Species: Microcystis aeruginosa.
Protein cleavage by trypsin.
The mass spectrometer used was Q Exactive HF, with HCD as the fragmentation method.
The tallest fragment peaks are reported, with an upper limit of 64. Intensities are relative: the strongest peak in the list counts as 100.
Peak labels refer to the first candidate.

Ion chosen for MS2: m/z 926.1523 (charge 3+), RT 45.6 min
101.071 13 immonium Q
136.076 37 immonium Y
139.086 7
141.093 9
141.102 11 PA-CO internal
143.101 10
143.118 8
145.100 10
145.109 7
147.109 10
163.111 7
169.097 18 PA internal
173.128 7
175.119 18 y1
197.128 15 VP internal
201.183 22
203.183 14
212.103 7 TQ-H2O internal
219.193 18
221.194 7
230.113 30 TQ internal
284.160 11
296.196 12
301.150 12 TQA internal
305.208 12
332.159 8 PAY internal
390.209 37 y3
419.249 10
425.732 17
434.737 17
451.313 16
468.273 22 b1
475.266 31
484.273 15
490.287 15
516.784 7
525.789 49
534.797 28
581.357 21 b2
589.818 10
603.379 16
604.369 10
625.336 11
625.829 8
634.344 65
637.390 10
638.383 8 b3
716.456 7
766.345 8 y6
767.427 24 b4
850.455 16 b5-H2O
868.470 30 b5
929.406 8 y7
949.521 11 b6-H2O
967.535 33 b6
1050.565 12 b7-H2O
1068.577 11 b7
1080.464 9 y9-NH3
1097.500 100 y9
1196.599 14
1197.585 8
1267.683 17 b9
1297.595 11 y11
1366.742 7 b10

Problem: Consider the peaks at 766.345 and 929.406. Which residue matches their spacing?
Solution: Gap 163.061: tyrosine (Y), residue mass 163.063.

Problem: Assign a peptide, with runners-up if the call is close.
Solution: [+304.2054]-YLGETVTQAVITVPAYFNDSQR
ID confidence: 99%